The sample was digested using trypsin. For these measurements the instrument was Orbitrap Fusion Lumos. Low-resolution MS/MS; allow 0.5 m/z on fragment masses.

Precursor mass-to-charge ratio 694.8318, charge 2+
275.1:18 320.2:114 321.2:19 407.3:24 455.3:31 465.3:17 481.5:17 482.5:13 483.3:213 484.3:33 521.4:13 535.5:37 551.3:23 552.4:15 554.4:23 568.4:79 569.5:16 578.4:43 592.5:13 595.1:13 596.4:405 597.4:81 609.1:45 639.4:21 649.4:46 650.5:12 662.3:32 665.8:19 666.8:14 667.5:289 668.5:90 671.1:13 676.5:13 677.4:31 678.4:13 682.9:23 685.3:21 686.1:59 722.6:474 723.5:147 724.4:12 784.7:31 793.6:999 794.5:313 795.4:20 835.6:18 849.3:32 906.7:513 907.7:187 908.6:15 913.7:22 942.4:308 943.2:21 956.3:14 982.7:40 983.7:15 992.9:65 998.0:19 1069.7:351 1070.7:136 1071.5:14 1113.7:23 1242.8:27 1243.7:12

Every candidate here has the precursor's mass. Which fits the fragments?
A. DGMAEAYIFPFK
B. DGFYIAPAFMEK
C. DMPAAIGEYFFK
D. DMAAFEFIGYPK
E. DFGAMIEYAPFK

The answer is B.

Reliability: almost certain
Peaks accounted for: y(3)+ 407.3, y(4)+ 554.4, y(6)+ 722.6, y(7)+ 793.6, y(8)+ 906.7, y(9)+ 1069.7, y(9)++ 535.5, y(10)++ 609.1, b(3)+ 320.2, b(4)+ 483.3, b(5)+ 596.4, b(6)+ 667.5, b(8)+ 835.6, b(9)+ 982.7, b(10)+ 1113.7, b(11)+ 1242.8, b(5)-H2O+ 578.4, b(6)-H2O+ 649.4, a(4)+ 455.3, a(5)+ 568.4, a(6)+ 639.4, precursor-H2O++ 686.1, b(4)+ iso1 484.3, b(5)+ iso1 597.4, b(6)-H2O+ iso1 650.5, b(6)+ iso1 668.5, y(6)+ iso1 723.5, y(7)+ iso1 794.5, y(8)+ iso1 907.7, b(9)+ iso1 983.7, y(9)+ iso1 1070.7, b(11)+ iso1 1243.7